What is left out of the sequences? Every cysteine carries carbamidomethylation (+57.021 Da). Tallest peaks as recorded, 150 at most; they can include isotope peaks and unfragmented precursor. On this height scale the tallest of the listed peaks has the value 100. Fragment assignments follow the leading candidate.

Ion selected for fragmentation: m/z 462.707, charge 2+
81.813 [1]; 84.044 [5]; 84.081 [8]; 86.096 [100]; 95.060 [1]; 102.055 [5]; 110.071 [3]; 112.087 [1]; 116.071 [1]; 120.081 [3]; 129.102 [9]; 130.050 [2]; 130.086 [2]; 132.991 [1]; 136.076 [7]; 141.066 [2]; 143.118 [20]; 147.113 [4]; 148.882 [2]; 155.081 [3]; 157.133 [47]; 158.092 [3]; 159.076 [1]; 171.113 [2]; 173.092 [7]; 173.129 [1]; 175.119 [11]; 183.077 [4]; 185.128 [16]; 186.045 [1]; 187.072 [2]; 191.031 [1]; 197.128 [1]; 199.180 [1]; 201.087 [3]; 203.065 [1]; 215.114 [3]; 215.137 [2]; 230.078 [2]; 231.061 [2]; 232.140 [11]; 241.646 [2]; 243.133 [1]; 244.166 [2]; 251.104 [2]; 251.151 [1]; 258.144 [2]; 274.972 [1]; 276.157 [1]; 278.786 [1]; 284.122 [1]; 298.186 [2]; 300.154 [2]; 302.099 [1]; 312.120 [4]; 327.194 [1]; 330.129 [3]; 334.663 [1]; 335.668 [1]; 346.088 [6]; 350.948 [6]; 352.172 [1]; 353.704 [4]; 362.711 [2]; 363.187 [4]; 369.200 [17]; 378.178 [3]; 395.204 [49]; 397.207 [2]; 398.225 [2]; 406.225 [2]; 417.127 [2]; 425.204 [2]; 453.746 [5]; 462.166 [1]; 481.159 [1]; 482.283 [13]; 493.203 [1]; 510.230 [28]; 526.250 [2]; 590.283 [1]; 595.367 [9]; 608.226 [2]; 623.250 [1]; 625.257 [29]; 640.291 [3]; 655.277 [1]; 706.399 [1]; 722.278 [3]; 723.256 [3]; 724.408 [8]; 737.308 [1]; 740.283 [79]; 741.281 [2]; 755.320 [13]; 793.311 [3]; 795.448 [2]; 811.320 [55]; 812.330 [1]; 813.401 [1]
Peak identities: y(1) 175.119, y(2) 232.140, y(3) 395.204, y(4) 510.230, y(5) 625.257, y(6) 740.283, y(7) 811.320, b(2) 185.128, b(3) 300.154, y(1)-NH3 158.092, y(2)-NH3 215.114, y(3)-NH3 378.178, y(4)-NH3 493.203, y(5)-NH3 608.226, y(6)-H2O 722.278, y(6)-NH3 723.256, y(7)-H2O 793.311, a(2) 157.133, int AD-CO 159.076, int AD 187.072, int DD-CO 203.065, int DD 231.061, int ADD 302.099, int DDD 346.088, int ADDD 417.127, imm. L/I 86.096, imm. R-NH3 112.087, imm. Y 136.076, y(6) isotope 741.281, y(7) isotope 812.330
Possible identities:
1. LADDDYGR (confidence 0.99)
PTMs: none
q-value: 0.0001
Protein match: Fructokinase-like 2 (KIW84_023860, A0A9D4YIK8)
Residues: 284-291
Neutral mass: 923.399 Da
Residues whose order the peaks leave open: none

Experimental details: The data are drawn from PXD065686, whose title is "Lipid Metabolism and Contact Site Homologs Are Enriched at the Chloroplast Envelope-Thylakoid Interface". The analysed material came from Lathyrus oleraceus. Conditions of this sample: material: chloroplast membrane fraction; extract: sucrose gradient membrane fraction, in-gel tryptic digest. enzyme=trypsin. The mass spectrometer used for acquisition was Orbitrap Eclipse.